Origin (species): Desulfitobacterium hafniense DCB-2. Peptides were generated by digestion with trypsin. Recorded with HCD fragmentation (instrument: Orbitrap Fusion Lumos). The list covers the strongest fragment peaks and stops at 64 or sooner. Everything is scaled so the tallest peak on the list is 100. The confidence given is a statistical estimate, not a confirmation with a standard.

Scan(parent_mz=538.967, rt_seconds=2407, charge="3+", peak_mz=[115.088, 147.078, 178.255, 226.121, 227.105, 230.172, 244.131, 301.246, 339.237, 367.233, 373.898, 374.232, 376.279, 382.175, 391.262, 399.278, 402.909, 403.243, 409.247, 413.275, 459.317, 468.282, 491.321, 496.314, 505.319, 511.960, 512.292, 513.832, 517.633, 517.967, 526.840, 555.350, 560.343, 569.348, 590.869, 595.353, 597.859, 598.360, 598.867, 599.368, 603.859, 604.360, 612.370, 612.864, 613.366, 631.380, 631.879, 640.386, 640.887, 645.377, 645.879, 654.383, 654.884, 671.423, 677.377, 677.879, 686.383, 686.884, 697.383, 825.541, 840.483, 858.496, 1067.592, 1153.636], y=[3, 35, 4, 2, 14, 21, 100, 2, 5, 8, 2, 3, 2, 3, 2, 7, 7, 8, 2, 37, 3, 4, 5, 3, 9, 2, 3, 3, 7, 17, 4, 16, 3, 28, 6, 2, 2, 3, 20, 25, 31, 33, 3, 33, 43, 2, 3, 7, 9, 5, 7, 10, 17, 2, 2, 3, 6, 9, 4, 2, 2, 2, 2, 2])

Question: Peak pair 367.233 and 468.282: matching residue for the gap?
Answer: Spacing 101.049 -> threonine (T), residue mass 101.048.

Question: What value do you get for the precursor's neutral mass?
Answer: 1613.879 Da; that is (m/z − 1.00728) times 3.

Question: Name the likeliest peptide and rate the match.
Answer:
1. [TMT6plex]-HTK[TMT6plex]PSQSM[Oxidation]PQ (prob. 99%)

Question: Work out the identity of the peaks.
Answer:
- 244.131: y2
- 613.366: b7²⁺ M+1
- 413.275: b3²⁺
- 147.078: y1
- 612.864: b7²⁺
- 604.360: b7-H2O²⁺ M+1
- 603.859: b7-H2O²⁺
- 569.348: b6²⁺
- 230.172: whole tag
- 227.105: y2-NH3
- 505.319: b5²⁺
- 686.884: b8²⁺ M+1
- 367.233: b1
- 517.633: p-CH4SO³⁺
- 686.383: b8²⁺
- 339.237: a1
- 468.282: b2
- 560.343: b6-H2O²⁺
- 496.314: b5-H2O²⁺
- 677.879: b8-H2O²⁺ M+1
- 459.317: int. TK[TMT6plex]
- 677.377: b8-H2O²⁺
- 825.541: b3
- 226.121: y2-H2O

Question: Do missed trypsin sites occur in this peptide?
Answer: None present.

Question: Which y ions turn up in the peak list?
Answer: y1 and y2.

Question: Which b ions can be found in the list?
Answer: b1, b2, b3, b5, b6, b7 and b8.